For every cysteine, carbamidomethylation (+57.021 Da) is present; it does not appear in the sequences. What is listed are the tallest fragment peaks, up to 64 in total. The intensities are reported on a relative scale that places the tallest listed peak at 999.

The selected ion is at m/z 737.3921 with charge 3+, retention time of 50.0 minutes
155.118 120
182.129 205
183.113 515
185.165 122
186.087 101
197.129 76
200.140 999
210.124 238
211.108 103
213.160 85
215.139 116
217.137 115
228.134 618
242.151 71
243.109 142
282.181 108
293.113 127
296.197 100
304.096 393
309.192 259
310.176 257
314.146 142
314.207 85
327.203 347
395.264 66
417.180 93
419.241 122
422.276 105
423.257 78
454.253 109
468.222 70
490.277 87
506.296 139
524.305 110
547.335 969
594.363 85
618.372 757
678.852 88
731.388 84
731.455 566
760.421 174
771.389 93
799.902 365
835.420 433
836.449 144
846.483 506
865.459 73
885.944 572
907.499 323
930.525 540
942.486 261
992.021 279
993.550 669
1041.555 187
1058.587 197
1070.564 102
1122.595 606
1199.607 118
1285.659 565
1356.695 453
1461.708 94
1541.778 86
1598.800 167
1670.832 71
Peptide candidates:
- QVVLTAGGQAYEFDIAPFRK 99%
PTMs: none | Calculated monoisotopic mass: 2209.1532 Da | Precursor mass error: +0.6 ppm | Intensity explained: 79% | Cleavages seen: 15 of 19 | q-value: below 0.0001 | Protein: 3-isopropylmalate dehydratase small subunit (leuD, Q0K8G9)
Matched peaks:
200.140 → a2
547.335 → y4
618.372 → y5
993.550 → y8
228.134 → b2
1122.595 → y9
885.944 → y16++
731.455 → y6
1285.659 → y10
846.483 → y7
1356.695 → y11
835.420 → y15++
799.902 → y14++
327.203 → b3
907.499 → b10-H2O
992.021 → y18++
942.486 → y17++
309.192 → b3-H2O
310.176 → b3-NH3
210.124 → b2-H2O
1041.555 → y19++
1598.800 → y14
314.146 → int. AGGQ
243.109 → int. GGQ
293.113 → int. YE
185.165 → int. VL-CO
1199.607 → b12-H2O
215.139 → int. LT
524.305 → b5-NH3
282.181 → int. IAP
422.276 → b4-H2O
211.108 → b2-NH3
1070.564 → b11-H2O
186.087 → int. GQ
296.197 → int. VLT-H2O
1461.708 → b14-H2O
771.389 → y13++
678.852 → y11++
1541.778 → y13
213.160 → int. VL
594.363 → b6-H2O
314.207 → int. VLT
731.388 → precursor-H2O+++
423.257 → b4-NH3
197.129 → int. LT-H2O
Further peaks fit a co-eluting peptide: DGMLQGINIDATVK (2+), giving b3 304.096, b4 417.180, y7 760.421, y9 930.525, y10 1058.587

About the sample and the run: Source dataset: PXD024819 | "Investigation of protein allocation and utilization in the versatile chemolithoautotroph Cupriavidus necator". Organism: Cupriavidus necator H16. Sample conditions: strain: H16 (DSM 428); genome: GCA_000009285.2; material: whole cells; setting: chemostat steady state; medium: minimal medium, ammonium limitation (fructose carbon source); dilution rate: 0.25 per hour. Enzyme: trypsin. Mass spectrometer: Q Exactive HF. Fragmentation method: HCD.